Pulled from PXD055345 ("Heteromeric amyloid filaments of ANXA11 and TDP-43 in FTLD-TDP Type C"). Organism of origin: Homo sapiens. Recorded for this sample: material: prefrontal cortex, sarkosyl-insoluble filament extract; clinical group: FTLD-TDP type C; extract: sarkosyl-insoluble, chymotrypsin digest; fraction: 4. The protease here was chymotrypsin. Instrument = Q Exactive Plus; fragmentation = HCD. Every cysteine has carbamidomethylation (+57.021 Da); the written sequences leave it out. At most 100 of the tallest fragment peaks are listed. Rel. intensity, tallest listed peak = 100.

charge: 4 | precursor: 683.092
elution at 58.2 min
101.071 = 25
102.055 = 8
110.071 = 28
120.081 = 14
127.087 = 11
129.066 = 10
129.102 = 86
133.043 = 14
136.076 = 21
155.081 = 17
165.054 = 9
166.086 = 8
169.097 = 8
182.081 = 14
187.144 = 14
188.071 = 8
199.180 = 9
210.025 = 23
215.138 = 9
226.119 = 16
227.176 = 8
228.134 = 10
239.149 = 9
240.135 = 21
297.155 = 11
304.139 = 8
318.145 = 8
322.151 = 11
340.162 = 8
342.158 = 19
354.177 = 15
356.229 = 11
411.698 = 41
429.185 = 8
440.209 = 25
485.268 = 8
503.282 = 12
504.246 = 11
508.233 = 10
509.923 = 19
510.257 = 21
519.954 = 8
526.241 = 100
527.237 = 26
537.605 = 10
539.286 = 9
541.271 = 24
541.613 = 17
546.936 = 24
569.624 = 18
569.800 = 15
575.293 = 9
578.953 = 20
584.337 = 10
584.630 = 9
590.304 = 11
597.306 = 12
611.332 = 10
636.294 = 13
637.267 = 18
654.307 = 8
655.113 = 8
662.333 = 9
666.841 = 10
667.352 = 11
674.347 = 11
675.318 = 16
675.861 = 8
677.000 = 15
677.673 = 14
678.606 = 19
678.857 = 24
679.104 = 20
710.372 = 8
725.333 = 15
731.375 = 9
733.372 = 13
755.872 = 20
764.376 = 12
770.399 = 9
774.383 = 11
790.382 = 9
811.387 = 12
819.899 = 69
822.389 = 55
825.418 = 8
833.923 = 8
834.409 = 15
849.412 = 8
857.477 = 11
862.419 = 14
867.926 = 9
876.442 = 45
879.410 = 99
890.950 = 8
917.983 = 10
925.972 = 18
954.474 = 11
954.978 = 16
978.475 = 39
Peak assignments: 342.16 y2 +HW, 429.19 y3 +S, 526.24 y4 +P, 654.31 y5 +Q, 725.33 y6 +A, 822.39 y7 +P, 411.70 y7++, 879.41 y8 +G, 440.21 y8++, 978.48 y9 +V, 356.23 b3 +KQV, 485.27 b4 +E, 584.34 b5 +V, 611.33 b11++, 675.86 b12++ +E, 755.87 b13++ +C, 504.25 b13+++, 819.90 b14++ +Q, 546.94 b14+++, 876.44 b15++ +L, 584.63 b15+++, 925.97 b16++ +V, 954.47 b17++ +G, 508.23 y4-H2O, 636.29 y5-H2O, 637.27 y5-NH3, 239.15 b2-H2O, 240.14 b2-NH3, 120.08 b2-H2O++, 666.84 b12-H2O++, 811.39 b14-NH3++, 867.93 b15-NH3++, 127.09 int GP-CO, 155.08 int GP, 169.10 int PA, 226.12 int QP, 228.13 int QV, 297.16 int PAQ, 304.14 int PSH-H2O, 322.15 int PSH, 354.18 int GPAQ, 101.07 imm. Q, 102.06 imm. E, 110.07 imm. H, 133.04 imm. C(cam), 954.98 b17++ isotope
Shortlist:
1. KQVEVTVHKGDECQLVGPAQPSHW | 99%
Modified residues: only the fixed ones; Elemental formula: C119H185N35O37S; Calculated mass: 2728.3391 Da; Share of listed intensity explained: 56%; Bond coverage: 15 of 23; Taxon: Homo sapiens; Precursor neutral mass: 2728.339 Da; Order not fixed by the main ion series: K1-V3, T6-D11, H23-W24